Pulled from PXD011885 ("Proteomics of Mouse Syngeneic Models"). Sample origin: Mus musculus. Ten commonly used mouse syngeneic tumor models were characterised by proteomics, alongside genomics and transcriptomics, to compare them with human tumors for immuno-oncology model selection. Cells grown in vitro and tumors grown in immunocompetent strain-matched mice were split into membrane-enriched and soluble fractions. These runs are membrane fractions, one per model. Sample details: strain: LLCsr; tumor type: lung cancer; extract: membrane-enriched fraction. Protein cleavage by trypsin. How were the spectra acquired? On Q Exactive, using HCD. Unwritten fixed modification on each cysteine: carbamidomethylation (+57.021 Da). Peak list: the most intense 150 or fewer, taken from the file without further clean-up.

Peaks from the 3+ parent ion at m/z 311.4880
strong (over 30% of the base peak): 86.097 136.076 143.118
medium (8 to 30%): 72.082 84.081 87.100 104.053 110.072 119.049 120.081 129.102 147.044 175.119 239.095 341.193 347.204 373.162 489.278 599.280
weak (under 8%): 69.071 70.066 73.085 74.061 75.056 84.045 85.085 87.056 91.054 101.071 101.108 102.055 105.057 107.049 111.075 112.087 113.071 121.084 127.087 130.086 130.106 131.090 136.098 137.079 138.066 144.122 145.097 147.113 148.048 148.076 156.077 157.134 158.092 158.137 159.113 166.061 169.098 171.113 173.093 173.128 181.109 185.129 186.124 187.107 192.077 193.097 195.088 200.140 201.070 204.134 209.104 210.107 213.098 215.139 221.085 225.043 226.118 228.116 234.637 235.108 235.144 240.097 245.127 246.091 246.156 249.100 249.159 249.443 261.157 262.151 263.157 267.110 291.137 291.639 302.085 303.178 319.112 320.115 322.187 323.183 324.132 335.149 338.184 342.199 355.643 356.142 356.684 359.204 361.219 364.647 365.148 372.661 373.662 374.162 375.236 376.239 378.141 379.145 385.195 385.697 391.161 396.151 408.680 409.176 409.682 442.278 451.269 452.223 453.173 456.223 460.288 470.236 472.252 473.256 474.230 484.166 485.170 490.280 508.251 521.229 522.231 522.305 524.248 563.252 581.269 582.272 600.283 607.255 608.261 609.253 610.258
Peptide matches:
1. YGIEEHGK: confident, 99%
PTMs: none
Molecular formula: C41H61N11O14
Precursor error: +2.4 ppm
Bond coverage: 7 of 7
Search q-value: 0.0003
Peak identities:
* 74.061 = y1++
* 84.045 = Imm-E-H2O
* 84.081 = Imm-K-NH3
* 85.085 = Imm-K-NH3 iso1
* 86.097 = Imm-L/I
* 87.100 = Imm-L/I iso1
* 101.108 = Imm-K
* 102.055 = Imm-E
* 110.072 = Imm-H
* 111.075 = Imm-H iso1
* 129.102 = y1-H2O+
* 130.086 = y1-NH3+
* 130.106 = y1-H2O+ iso1
* 131.090 = y1-NH3+ iso1
* 136.076 = Imm-Y
* 137.079 = Imm-Y iso1
* 143.118 = internal-GI-CO
* 144.122 = internal-GI-CO iso1
* 147.113 = y1+
* 171.113 = internal-GI
* 186.124 = y2-H2O+
* 187.107 = y2-NH3+
* 193.097 = a2+
* 195.088 = internal-HG
* 204.134 = y2+
* 249.100 = internal-EH-H2O
* 267.110 = internal-EH
* 291.137 = y5-H2O++
* 291.639 = y5-H2O++ iso1
* 323.183 = y3-H2O+
* 324.132 = internal-EHG
* 341.193 = y3+
* 342.199 = y3+ iso1
* 356.684 = y6++
* 378.141 = internal-EEH-H2O
* 379.145 = internal-EEH-H2O iso1
* 385.195 = y7++
* 385.697 = y7++ iso1
* 396.151 = internal-EEH
* 452.223 = y4-H2O+
* 453.173 = internal-EEHG
* 470.236 = y4+
* 581.269 = y5-H2O+
* 582.272 = y5-H2O+ iso1
* 599.280 = y5+
* 600.283 = y5+ iso1